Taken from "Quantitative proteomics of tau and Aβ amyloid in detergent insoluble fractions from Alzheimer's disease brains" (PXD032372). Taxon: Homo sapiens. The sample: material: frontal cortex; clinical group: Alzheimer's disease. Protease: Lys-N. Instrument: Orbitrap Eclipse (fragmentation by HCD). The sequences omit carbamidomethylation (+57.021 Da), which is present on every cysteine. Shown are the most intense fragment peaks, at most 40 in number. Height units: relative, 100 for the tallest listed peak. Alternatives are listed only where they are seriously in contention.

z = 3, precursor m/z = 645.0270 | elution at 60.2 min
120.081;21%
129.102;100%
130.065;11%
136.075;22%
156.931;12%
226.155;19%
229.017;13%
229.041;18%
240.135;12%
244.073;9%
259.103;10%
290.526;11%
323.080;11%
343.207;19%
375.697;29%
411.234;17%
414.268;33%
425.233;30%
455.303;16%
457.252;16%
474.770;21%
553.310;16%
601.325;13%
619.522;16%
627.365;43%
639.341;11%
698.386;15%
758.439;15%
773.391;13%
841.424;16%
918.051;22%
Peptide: KIQDHQVVINCAIPKGL
P(correct): 90%
Matched intensity: 20% | Organism: Homo sapiens | Neutral mass: 1932.059 Da | Residues whose order the peaks leave open: K1-Q6, I9-I13, P14-L17
Peak assignments: [(375.697, "b6²⁺"), (414.268, "y4"), (425.233, "b7²⁺"), (474.770, "b8²⁺"), (639.341, "precursor-NH3³⁺")]